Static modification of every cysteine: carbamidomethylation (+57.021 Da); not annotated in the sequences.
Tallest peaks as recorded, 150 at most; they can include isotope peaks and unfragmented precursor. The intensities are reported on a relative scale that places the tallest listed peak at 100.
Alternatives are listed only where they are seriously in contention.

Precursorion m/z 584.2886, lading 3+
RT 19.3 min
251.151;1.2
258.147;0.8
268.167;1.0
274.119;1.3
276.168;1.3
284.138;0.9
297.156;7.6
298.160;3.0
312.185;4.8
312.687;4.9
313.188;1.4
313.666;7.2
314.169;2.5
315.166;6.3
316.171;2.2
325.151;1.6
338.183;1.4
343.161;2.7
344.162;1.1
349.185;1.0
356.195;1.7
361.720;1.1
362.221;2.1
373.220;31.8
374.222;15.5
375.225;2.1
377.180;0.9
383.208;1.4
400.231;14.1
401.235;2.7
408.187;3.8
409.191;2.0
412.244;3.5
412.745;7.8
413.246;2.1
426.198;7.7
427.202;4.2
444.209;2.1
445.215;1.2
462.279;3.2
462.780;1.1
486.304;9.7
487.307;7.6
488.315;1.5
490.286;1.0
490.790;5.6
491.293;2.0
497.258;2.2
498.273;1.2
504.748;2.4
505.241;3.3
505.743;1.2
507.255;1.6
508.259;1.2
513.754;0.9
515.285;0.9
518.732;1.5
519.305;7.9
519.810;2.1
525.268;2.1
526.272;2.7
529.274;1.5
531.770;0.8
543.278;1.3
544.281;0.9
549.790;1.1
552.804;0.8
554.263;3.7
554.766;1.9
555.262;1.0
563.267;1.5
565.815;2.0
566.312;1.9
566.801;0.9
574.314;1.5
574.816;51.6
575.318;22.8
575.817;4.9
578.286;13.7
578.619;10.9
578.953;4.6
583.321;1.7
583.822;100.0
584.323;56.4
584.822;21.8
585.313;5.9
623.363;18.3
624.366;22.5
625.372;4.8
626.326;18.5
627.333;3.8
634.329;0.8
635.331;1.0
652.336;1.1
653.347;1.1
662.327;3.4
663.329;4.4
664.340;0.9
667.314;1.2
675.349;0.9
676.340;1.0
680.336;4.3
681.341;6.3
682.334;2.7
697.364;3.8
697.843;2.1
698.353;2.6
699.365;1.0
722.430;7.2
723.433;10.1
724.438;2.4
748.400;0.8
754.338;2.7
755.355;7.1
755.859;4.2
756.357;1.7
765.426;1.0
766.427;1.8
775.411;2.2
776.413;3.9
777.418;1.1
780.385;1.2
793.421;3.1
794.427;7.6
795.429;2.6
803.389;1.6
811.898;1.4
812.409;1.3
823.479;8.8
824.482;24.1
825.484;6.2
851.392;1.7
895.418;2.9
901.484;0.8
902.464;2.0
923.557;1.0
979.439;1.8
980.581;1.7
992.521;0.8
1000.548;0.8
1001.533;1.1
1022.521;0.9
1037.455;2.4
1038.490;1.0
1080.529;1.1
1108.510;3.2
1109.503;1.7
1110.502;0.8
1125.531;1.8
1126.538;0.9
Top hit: QLDEREPWAPEPGAR
Reliability: 99%
PTMs: none; Calculated mass: 1749.8434 Da; Matched intensity: 17%; Bonds covered: 7 of 14; Source protein: M18 family aminopeptidase (MXAN_2382, Q1D9S1); Organism: Myxococcus xanthus; Order not shown by the fragments: E4-W8, P12-R15
Fragment ions: 626.33 [y(6)], 400.23 [y(4)], 578.29 [prec-H2O 3+], 578.62 [prec-H2O 3+ isotope], 426.20 [b(7)-NH3 2+], 313.67 [y(6) 2+], 755.36 [y(13) 2+], 578.95 [prec-H2O 3+ 2nd isotope], 680.34 [y(7)-NH3], 755.86 [y(13) 2+ isotope], 697.36 [y(7)], 627.33 [y(6) isotope], 554.26 [b(9)-H2O 2+], 1108.51 [b(9)-NH3], 754.34 [b(6)-NH3], 401.24 [y(4) isotope], 314.17 [y(6) 2+ isotope], 697.84 [y(12) 2+], 554.77 [b(9)-H2O 2+ isotope], 1125.53 [b(9)], 756.36 [y(13) 2+ 2nd isotope], 851.39 [b(7)-NH3], 803.39 [y(14)-NH3 2+], 563.27 [b(9) 2+], 529.27 [y(5)], 811.90 [y(14) 2+], 383.21 [y(4)-NH3], 667.31 [b(11)-H2O 2+], 349.19 [y(7) 2+], 1126.54 [b(9) isotope], 377.18 [b(6)-H2O 2+]

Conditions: The sample analysed here came from Myxococcus xanthus DK 1622. Sample conditions: strain: DK1622 background; material: cells. Proteins were cut into peptides with trypsin. Peptides were fragmented with HCD and the spectra were recorded on Orbitrap Exploris 480.